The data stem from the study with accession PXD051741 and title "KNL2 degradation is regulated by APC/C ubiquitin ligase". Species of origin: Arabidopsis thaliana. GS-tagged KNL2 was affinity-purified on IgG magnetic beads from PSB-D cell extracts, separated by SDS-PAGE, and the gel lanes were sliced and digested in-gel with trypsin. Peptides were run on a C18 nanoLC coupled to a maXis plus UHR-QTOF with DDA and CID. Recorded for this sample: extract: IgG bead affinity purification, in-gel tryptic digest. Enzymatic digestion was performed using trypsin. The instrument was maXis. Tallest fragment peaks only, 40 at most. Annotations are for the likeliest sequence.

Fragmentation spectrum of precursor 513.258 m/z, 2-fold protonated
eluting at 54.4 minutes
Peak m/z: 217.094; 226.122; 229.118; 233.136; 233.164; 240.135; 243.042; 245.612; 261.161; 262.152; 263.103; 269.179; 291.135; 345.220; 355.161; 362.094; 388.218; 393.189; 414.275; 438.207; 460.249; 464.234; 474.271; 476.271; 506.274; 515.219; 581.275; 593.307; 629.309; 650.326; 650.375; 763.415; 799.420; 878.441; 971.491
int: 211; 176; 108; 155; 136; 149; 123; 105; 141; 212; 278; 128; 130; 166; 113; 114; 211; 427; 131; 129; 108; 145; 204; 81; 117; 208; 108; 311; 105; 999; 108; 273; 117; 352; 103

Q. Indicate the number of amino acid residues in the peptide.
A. 9 amino acid residues.

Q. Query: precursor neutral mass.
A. 1024.501 Da, where the mass equals 2 times (m/z − 1.00728).

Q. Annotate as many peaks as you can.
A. 262.152 = y2+ +SR | 393.189 = y3+ +M | 506.274 = y4+ +I | 593.307 = y5+ +S | 650.326 = y6+ +G | 763.415 = y7+ +L | 878.441 = y8+ +D | 263.103 = b2+ +FD | 229.118 = internal DL

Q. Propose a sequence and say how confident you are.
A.
1. FDLGSIMSR, probability 0.99

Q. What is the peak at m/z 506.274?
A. The signal at m/z 506.274 corresponds to y4+, namely the last 4 residues (IMSR), charge 1+.

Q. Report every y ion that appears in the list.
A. y2, y3, y4, y5, y6, y7 and y8.